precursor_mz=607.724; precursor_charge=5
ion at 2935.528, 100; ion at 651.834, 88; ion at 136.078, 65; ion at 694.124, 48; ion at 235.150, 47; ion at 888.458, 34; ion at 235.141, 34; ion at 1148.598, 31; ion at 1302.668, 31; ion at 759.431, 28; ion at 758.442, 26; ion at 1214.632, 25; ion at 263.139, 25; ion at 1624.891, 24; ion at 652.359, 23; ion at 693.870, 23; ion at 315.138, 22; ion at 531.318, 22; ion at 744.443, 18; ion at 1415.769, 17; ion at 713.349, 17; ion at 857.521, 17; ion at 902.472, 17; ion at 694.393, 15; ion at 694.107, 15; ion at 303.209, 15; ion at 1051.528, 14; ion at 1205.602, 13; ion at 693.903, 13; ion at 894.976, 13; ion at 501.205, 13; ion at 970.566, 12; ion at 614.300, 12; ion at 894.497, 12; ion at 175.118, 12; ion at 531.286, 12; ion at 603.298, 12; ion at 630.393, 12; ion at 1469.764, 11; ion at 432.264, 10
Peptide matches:
1. VYGEQWLVKKPGAYLPGPYEEVVEKR, probability 99%
Mods: none
Monoisotopic mass: 3033.5964 Da
Explained intensity: 55%
Backbone bonds with an ion: 14 of 25
Observed mass: 3033.584 Da
Residues whose order the peaks leave open: G3-K10, P11-Y14, Y19-E20
Assigned peaks: 136.078 -> immonium Y, 175.118 -> y1, 235.141 -> a2, 263.139 -> b2, 303.209 -> y2, 432.264 -> y3, 501.205 -> internal-GEQW, 531.318 -> y4, 630.393 -> y5, 651.834 -> y11^2+, 759.431 -> y6, 902.472 -> y16^2+, 1051.528 -> y8, 1148.598 -> y9, 1205.602 -> y10, 1302.668 -> y11, 1415.769 -> y12, 2935.528 -> y25

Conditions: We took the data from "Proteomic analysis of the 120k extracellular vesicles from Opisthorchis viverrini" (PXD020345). This sample is of Opisthorchis viverrini origin. Sample conditions: material: 120k extracellular vesicles from adult worm excretory/secretory products; medium: RPMI 1640 with 1% glucose; extract: surface peptides (trypsin shaving). Proteins were subjected to digestion with trypsin. Tandem mass spectra were obtained on TripleTOF 6600.